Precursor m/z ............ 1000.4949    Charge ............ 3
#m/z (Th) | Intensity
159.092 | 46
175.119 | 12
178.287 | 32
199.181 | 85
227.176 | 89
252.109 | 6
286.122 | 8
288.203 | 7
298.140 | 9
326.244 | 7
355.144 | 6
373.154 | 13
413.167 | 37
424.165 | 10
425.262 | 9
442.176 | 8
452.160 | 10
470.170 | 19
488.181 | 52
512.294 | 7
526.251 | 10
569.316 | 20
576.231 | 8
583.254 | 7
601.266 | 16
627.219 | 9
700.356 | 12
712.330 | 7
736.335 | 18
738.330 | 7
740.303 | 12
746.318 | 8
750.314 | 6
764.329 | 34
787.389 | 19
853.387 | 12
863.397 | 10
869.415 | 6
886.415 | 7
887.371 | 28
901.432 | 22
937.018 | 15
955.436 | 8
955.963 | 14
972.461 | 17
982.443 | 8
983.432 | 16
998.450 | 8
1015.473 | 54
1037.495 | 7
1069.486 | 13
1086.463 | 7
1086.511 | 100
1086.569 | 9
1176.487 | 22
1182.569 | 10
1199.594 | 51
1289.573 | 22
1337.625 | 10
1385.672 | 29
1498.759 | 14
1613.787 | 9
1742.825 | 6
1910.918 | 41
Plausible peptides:
1) IIVPGMSDIYPAEDLWLANNSMGSHLR - 0.99
Modified residues: none
Intensity explained: 69%
Backbone bonds with an ion: 19 of 26
Source protein: Ribosomal protein S12 methylthiotransferase accessory factor YcaO (ycaO, P75838)
Protein positions: 385-411
Precursor neutral mass: 2998.463 Da
Order not shown by the fragments: P4-I9, P11-A12
Peak annotations: 1086.51 y10; 227.18 b2; 199.18 a2; 1015.47 y9; 488.18 PGMSD internal; 1199.59 y11; 159.09 immonium W; 1910.92 y17; 413.17 PAED internal; 1385.67 y12; 901.43 y8; 569.32 y5; 787.39 y7; 601.27 PGMSDI internal; 1498.76 y13; 955.96 y17++; 1069.49 y10-NH3; 373.15 PGMS internal; 700.36 y6; 175.12 y1; 1337.63 y24++; 526.25 PAEDL internal; 863.40 y15-NH3++; 1182.57 y11-NH3; 425.26 y3; 1613.79 y14; 298.14 PAE internal; 998.45 y9-NH3; 286.12 PGM internal; 1037.50 y18++; 712.33 PAEDLW internal; 288.20 y2; 512.29 y4; 326.24 b3; 1742.83 y15

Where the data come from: Taxon: Escherichia coli. The sample: run type: fraction series; strain: K12; material: affinity pull-down eluate from cell lysate; genotype: SPA-tagged nusG; treatment: anti-FLAG pull-down, bait NusG; extract: sulfo-SDA crosslinked tryptic peptides, peptide size exclusion fraction; fraction: SEC fraction 06. The enzyme used for digestion was trypsin. The measurements were made on Orbitrap Fusion Lumos.